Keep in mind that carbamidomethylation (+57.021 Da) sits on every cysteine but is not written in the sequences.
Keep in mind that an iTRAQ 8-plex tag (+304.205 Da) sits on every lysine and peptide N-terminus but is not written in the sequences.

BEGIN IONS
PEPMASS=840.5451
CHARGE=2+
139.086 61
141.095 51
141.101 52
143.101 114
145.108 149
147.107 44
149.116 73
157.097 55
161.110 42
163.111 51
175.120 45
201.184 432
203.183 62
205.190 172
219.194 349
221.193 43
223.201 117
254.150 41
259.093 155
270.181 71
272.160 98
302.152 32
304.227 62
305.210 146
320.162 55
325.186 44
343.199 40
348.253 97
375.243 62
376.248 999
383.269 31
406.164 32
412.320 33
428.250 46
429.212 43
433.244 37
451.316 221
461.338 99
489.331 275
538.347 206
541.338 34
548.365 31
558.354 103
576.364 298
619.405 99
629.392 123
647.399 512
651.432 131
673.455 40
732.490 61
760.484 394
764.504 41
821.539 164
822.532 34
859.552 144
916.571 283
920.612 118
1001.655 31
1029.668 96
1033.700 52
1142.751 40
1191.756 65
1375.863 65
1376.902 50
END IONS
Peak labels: 157.097 = internal VG | 254.150 = internal ISA-H2O | 270.181 = internal IVG | 272.160 = internal ISA | 305.210 = cleaved tag | 348.253 = a1 | 376.248 = b1 | 451.316 = y1 | 461.338 = a2 | 489.331 = b2 | 538.347 = y2 | 548.365 = a3 | 558.354 = b3-H2O | 576.364 = b3 | 619.405 = a4 | 629.392 = b4-H2O | 647.399 = b4 | 651.432 = y3 | 732.490 = a5 | 760.484 = b5 | 821.539 = y5 | 859.552 = b6 | 916.571 = b7 | 920.612 = y6 | 1029.668 = b8 | 1033.700 = y7 | 1142.751 = b9 | 1191.756 = y9
Assignment: AISAIVGILSK - 0.99
PTMs: only the fixed ones; Chemical formula: C63[13C]14H138N18[15N]2O20; Matched intensity: 64%; Cleavages seen: 10 of 10; Protein: VWFA domain-containing protein (PTTT1_LOCUS25734, A0A8J9S693); Taxon: Phaeodactylum tricornutum; Measured neutral mass: 1679.076 Da; Residues the ladder does not order: none

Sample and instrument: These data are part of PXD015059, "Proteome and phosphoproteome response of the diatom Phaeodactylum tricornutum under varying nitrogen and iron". Organism: Phaeodactylum tricornutum. Experimental condition: material: cells. Protease: trypsin. The measurements were made on LTQ Orbitrap Velos.